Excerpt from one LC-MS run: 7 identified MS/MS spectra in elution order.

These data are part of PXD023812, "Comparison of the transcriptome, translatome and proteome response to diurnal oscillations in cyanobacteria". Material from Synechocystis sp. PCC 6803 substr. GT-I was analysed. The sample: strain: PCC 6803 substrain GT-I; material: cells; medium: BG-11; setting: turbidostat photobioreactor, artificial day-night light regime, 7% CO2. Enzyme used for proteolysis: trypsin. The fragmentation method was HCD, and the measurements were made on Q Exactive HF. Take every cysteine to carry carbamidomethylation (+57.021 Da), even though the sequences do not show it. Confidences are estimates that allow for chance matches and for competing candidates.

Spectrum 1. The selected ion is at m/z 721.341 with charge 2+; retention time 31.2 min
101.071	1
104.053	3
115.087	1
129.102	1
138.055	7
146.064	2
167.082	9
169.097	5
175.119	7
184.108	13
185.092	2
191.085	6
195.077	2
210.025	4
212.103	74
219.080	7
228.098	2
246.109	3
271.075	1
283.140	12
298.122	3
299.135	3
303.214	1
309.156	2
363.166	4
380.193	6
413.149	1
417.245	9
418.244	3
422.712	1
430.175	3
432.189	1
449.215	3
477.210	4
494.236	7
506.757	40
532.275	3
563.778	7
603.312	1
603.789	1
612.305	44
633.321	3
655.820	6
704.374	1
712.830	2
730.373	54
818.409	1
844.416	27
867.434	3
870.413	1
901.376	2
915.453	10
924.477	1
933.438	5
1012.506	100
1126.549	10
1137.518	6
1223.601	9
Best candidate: MSPNPANPTDLER
Conf.: confident
Species: Synechocystis sp.
Peak annotations: 175.119: y1 | 417.245: y3 | 532.275: y4 | 633.321: y5 | 730.373: y6 | 844.416: y7 | 422.712: y7^2 | 915.453: y8 | 1012.506: y9 | 506.757: y9^2 | 1126.549: y10 | 563.778: y10^2 | 1223.601: y11 | 612.305: y11^2 | 655.820: y12^2 | 219.080: b2 | 430.175: b4 | 603.789: y11-NH3^2 | 298.122: b3-H2O | 413.149: b4-NH3 | 191.085: a2 | 712.830: prec-NH3^2 | 167.082: internal SP-H2O | 169.097: internal PA | 184.108: internal PN-CO | 185.092: internal SP | 212.103: internal PN | 283.140: internal NPA | 299.135: internal SPN | 309.156: internal PNP | 380.193: internal PNPA | 494.236: internal PNPAN | 104.053: imm(M)

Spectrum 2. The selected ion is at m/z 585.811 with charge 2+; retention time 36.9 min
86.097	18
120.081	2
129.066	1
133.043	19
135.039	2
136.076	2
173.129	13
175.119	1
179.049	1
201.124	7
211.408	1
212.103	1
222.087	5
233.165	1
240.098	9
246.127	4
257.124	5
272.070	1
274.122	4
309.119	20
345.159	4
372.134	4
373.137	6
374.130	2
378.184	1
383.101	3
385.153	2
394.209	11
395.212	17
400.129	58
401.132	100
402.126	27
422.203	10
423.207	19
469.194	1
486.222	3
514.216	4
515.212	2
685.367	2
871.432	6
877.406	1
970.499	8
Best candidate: TVVGEYAIYR
Conf.: probable
Species: Synechocystis sp.
Peak annotations: 175.119: y1 | 685.367: y5 | 871.432: y7 | 970.499: y8 | 201.124: b2 | 173.129: a2 | 86.097: imm(L/I) | 136.076: imm(Y)

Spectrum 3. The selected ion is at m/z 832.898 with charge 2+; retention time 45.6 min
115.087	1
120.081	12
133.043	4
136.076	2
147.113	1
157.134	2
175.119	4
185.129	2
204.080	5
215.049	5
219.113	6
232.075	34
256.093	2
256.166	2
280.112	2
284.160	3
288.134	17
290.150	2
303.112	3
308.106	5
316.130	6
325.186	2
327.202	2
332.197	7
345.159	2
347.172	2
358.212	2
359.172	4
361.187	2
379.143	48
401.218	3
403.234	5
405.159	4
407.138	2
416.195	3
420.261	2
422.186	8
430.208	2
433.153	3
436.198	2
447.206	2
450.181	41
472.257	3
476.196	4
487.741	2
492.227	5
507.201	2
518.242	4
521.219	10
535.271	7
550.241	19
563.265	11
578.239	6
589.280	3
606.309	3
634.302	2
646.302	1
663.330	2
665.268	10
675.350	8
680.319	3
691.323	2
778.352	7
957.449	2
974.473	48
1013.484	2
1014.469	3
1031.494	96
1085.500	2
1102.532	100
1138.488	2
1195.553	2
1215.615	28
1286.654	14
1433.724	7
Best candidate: ACFAIAGPVIDNTCR
Conf.: confident
Species: Synechocystis sp.
Peak annotations: 175.119: y1 | 436.198: y3 | 550.241: y4 | 665.268: y5 | 778.352: y6 | 974.473: y8 | 487.741: y8^2 | 1031.494: y9 | 1102.532: y10 | 1215.615: y11 | 1286.654: y12 | 1433.724: y13 | 232.075: b2 | 379.143: b3 | 450.181: b4 | 563.265: b5 | 634.302: b6 | 691.323: b7 | 430.208: y7-H2O^2 | 957.449: y8-NH3 | 1013.484: y9-H2O | 1014.469: y9-NH3 | 1085.500: y10-NH3 | 204.080: a2 | 422.186: a4 | 535.271: a5 | 606.309: a6 | 663.330: a7 | 157.134: internal AI-CO | 185.129: internal AI | 219.113: internal FA | 256.166: internal AIA | 280.112: internal CF-CO | 308.106: internal CF | 325.186: internal AGPV | 332.197: internal FAI | 403.234: internal FAIA | 492.227: internal CFAI | 120.081: imm(F) | 133.043: imm(C(cam))

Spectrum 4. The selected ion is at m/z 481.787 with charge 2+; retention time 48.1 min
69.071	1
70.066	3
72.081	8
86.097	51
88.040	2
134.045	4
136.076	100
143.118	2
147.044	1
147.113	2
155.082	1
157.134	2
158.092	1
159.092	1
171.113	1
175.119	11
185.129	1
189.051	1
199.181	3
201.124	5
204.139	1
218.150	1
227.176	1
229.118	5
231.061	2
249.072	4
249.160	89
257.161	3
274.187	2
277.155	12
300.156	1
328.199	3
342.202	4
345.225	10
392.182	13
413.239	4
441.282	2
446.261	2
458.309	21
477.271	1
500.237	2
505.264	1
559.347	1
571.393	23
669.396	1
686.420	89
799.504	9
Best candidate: YIDILAVR
Conf.: confident
Species: Synechocystis sp.
Peak annotations: 175.119: y1 | 274.187: y2 | 345.225: y3 | 458.309: y4 | 571.393: y5 | 686.420: y6 | 799.504: y7 | 277.155: b2 | 392.182: b3 | 505.264: b4 | 158.092: y1-NH3 | 257.161: y2-NH3 | 328.199: y3-NH3 | 441.282: y4-NH3 | 669.396: y6-NH3 | 249.160: a2 | 477.271: a4 | 143.118: internal AV-CO | 157.134: internal LA-CO | 171.113: internal AV | 185.129: internal LA | 199.181: internal IL-CO | 201.124: internal ID-CO | 227.176: internal IL | 229.118: internal ID | 342.202: internal IDI | 413.239: internal DILA | 72.081: imm(V) | 86.097: imm(L/I) | 88.040: imm(D) | 136.076: imm(Y)

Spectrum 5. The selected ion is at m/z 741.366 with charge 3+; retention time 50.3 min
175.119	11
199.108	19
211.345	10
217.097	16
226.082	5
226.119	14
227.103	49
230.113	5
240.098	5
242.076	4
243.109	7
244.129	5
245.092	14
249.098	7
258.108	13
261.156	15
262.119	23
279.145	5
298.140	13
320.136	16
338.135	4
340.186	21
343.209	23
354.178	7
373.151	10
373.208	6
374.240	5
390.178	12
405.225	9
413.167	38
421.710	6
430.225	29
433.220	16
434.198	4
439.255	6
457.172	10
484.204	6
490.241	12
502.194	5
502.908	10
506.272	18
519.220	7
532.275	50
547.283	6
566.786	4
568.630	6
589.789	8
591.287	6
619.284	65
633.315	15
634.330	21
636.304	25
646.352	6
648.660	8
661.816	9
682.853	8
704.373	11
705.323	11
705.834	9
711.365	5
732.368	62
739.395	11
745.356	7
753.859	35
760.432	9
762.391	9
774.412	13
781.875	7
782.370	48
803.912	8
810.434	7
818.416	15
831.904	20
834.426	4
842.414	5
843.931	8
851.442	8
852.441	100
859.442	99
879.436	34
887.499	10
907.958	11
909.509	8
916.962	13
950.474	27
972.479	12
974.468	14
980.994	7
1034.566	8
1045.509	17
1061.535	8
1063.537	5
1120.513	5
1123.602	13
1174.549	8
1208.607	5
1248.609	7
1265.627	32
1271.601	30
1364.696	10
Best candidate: FNQEPELVGFWDRETLNK
Conf.: confident
Species: Synechocystis sp.
Peak annotations: 261.156: y2 | 374.240: y3 | 760.432: y6 | 1061.535: y8 | 1208.607: y9 | 1265.627: y10 | 633.315: y10^2 | 1364.696: y11 | 682.853: y11^2 | 739.395: y12^2 | 803.912: y13^2 | 852.441: y14^2 | 916.962: y15^2 | 980.994: y16^2 | 262.119: b2 | 390.178: b3 | 519.220: b4 | 244.129: y2-NH3 | 1248.609: y10-NH3 | 843.931: y14-NH3^2 | 907.958: y15-H2O^2 | 245.092: b2-NH3 | 373.151: b3-NH3 | 502.194: b4-NH3 | 340.186: internal PEL | 439.255: internal PELV | 484.204: internal QEPE

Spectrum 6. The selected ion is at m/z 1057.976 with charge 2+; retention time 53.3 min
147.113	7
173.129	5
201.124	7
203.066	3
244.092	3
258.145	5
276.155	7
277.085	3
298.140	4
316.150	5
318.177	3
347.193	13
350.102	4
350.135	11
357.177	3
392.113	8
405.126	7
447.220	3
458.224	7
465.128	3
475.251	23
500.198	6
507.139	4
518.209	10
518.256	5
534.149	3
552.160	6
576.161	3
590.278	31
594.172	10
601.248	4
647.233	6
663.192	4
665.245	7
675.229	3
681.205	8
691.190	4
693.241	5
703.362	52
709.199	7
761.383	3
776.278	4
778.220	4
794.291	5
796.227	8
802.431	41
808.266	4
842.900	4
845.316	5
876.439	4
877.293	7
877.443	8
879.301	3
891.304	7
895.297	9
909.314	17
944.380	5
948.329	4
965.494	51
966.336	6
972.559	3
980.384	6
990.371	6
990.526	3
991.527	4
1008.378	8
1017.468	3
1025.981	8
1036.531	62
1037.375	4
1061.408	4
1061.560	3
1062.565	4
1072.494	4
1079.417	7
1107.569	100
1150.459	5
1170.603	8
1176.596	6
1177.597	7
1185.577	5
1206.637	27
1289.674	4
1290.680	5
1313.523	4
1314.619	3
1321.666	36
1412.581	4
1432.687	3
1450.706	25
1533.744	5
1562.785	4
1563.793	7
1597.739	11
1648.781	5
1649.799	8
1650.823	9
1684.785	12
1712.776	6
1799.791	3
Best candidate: ISDSDM[Oxidation]EDVAAYVLDQAEK
Conf.: confident
Species: Synechocystis sp.
Peak annotations: 147.113: y1 | 276.155: y2 | 347.193: y3 | 475.251: y4 | 590.278: y5 | 703.362: y6 | 802.431: y7 | 965.494: y8 | 1036.531: y9 | 1107.569: y10 | 1206.637: y11 | 1321.666: y12 | 1450.706: y13 | 1597.739: y14 | 1712.776: y15 | 1799.791: y16 | 201.124: b2 | 316.150: b3 | 518.209: b5 | 665.245: b6 | 794.291: b7 | 909.314: b8 | 1008.378: b9 | 1079.417: b10 | 1150.459: b11 | 1313.523: b12 | 1412.581: b13 | 258.145: y2-H2O | 458.224: y4-NH3 | 1432.687: y13-H2O | 1533.744: y14-CH4SO | 1648.781: y15-CH4SO | 298.140: b3-H2O | 500.198: b5-H2O | 601.248: b6-CH4SO | 647.233: b6-H2O | 776.278: b7-H2O | 845.316: b8-CH4SO | 891.304: b8-H2O | 944.380: b9-CH4SO | 990.371: b9-H2O | 1061.408: b10-H2O | 173.129: a2 | 980.384: a9 | 1025.981: prec-CH4SO^2 | 203.066: internal SD | 244.092: internal DQ | 277.085: internal M[Oxidation]E | 350.102: internal SDM[Oxidation] | 357.177: internal LDQ | 392.113: internal DM[Oxidation]E | 405.126: internal SDSD | 465.128: internal DSDM[Oxidation] | 507.139: internal DM[Oxidation]ED

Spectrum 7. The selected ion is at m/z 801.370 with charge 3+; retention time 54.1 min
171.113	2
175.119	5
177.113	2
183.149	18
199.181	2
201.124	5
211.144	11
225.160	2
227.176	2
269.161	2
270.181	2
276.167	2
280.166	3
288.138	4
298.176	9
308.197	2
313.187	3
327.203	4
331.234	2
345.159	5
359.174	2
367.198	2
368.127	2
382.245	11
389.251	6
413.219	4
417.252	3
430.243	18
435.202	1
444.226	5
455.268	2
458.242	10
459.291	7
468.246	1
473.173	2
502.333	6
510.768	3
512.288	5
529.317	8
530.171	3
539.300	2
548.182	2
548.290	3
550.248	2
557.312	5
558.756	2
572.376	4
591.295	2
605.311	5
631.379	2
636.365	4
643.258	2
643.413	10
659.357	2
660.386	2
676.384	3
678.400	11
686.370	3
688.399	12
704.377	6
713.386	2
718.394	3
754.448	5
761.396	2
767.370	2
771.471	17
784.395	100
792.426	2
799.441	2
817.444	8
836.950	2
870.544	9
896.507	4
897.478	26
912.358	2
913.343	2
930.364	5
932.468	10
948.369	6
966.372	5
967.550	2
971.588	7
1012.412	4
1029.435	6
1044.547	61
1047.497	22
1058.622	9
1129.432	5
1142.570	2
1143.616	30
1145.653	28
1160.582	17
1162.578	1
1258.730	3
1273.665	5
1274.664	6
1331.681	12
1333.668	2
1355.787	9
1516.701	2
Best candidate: ESTDDITGM[Oxidation]YLIDDEGEIITR
Conf.: confident
Species: Synechocystis sp.
Peak annotations: 175.119: y1 | 276.167: y2 | 389.251: y3 | 502.333: y4 | 631.379: y5 | 688.399: y6 | 817.444: y7 | 932.468: y8 | 1047.497: y9 | 1160.582: y10 | 1273.665: y11 | 548.182: b5 | 966.372: b9 | 1129.432: b10 | 1142.570: y10-H2O | 530.171: b5-H2O | 643.258: b6-H2O | 948.369: b9-H2O | 1274.664: y11 iso1